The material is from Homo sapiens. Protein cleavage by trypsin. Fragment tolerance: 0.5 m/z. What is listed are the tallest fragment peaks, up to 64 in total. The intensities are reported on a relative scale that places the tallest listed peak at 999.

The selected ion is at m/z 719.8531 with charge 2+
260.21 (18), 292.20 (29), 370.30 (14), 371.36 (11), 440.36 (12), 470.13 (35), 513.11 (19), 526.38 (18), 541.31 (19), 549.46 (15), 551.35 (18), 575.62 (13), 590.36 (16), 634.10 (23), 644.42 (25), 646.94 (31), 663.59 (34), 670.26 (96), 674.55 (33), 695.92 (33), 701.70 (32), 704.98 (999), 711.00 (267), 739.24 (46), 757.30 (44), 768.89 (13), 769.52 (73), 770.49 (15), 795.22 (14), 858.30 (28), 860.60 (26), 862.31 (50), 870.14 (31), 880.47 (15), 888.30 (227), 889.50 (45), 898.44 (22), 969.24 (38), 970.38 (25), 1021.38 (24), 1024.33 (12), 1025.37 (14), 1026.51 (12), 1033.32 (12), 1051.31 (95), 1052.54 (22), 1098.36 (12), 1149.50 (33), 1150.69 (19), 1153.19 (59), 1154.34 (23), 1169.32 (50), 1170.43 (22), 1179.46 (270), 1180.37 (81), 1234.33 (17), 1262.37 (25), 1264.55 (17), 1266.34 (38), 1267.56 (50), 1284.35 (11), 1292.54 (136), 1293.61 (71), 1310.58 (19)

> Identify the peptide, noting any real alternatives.
[Delta:H(2)C(2)]-SRAEAESMYQIK [85%]

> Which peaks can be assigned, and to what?
b4 = 470.13 | b6 = 670.26 | prec-H2O++ = 711.00 | b7-H2O = 739.24 | b7 = 757.30 | b8 = 888.30 | b8 isotope = 889.50 | y7 = 898.44 | b9 = 1051.31 | b10 = 1179.46 | b10 isotope = 1180.37 | b11 = 1292.54 | b11 isotope = 1293.61

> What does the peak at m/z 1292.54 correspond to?
m/z 1292.54 is identified as b11, representing the first 11 residues (SRAEAESMYQI), charge 1+.

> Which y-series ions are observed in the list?
y7.

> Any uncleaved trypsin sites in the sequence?
The missed-cleavage count is 1, with no cut after R2.